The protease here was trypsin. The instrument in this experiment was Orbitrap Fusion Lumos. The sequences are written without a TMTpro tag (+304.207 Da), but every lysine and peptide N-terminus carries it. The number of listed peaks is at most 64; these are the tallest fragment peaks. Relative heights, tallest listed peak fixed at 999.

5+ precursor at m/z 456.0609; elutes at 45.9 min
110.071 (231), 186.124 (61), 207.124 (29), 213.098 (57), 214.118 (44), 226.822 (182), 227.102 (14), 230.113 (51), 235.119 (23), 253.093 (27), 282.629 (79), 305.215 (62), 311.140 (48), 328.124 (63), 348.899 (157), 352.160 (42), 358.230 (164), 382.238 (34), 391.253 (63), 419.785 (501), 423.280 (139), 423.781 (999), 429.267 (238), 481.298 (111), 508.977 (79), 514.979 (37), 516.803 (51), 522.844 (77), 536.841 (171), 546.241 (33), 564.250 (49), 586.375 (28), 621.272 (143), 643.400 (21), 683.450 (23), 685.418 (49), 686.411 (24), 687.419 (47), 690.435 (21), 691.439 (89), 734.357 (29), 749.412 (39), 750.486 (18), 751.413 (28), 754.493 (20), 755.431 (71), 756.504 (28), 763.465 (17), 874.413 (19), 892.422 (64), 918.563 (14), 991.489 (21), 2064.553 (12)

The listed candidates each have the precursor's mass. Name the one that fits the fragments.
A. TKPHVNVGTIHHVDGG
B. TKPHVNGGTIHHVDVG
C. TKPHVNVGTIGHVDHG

The peptide is TKPHVNVGTIGHVDHG (C).

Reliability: very high
Peak annotations: 110.07 is immonium H | 186.12 is int(VN-CO) | 207.12 is int(PH-CO) | 213.10 is y(2)+ | 214.12 is int(VN) | 235.12 is int(PH) | 253.09 is int(DH) | 282.63 is y(5)++ | 305.22 is cleaved tag | 311.14 is y(6)++ | 328.12 is y(3)+ | 352.16 is int(HVD) | 358.23 is b(4)+++ | 391.25 is b(5)+++ | 419.79 is b(2)++ | 429.27 is b(6)+++ | 481.30 is b(8)+++ | 514.98 is b(9)+++ | 536.84 is b(4)++ | 546.24 is y(5)-H2O+ | 564.25 is y(5)+ | 586.38 is b(5)++ | 621.27 is y(6)+ | 643.40 is b(6)++ | 734.36 is y(7)+ | 874.41 is y(9)-H2O+ | 892.42 is y(9)+ | 991.49 is y(10)+